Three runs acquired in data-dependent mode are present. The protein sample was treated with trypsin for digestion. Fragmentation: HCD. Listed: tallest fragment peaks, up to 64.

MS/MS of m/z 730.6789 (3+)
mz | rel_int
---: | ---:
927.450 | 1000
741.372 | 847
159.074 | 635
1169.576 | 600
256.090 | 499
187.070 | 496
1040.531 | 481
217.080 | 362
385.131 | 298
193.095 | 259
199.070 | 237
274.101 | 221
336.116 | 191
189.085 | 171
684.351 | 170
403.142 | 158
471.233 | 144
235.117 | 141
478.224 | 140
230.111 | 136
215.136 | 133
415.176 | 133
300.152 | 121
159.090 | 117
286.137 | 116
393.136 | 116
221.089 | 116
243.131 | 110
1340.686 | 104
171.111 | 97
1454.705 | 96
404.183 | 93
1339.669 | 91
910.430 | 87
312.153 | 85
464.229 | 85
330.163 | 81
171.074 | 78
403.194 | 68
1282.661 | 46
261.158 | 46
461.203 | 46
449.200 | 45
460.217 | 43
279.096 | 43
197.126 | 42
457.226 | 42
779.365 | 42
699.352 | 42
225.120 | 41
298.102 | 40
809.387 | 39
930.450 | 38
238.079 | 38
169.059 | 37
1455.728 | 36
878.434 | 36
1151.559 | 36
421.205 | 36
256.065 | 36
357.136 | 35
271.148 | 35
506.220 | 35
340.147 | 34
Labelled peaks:
159.074 a2
159.090 imm(W)
169.059 b2-H2O
171.111 LG internal
187.070 b2
189.085 SE-CO internal
193.095 GY-CO internal
199.070 SE-H2O internal
215.136 EL-CO internal
217.080 SE internal
221.089 GY internal
225.120 EL-H2O internal
235.117 PH internal
243.131 EL internal
256.090 b3-H2O
271.148 GGR internal
274.101 b3
279.096 YD internal
286.137 DGI internal
300.152 ELG internal
312.153 SEL-H2O internal
330.163 SEL internal
336.116 GYD internal
385.131 b4-H2O
393.136 GYDG internal
403.142 b4
415.176 DGIE internal
449.200 LGYD internal
457.226 WGGR internal
464.229 y8++
471.233 y4
684.351 y6
741.372 y7
809.387 y14++
910.430 y8-NH3
927.450 y8
1040.531 y9
1151.559 y10-H2O
1169.576 y10
1282.661 y11
1339.669 y12
1454.705 y13
Top hit: DASELGYDGIEIWGGRPHAF [99%]
Modifications: none | Molecular formula: C99H140N26O31 | Monoisotopic mass: 2189.0178 Da | Cleavages seen: 13 of 19 | Order not fixed by the main ion series: D1-A2, L5-G6, G15-R16, P17-F20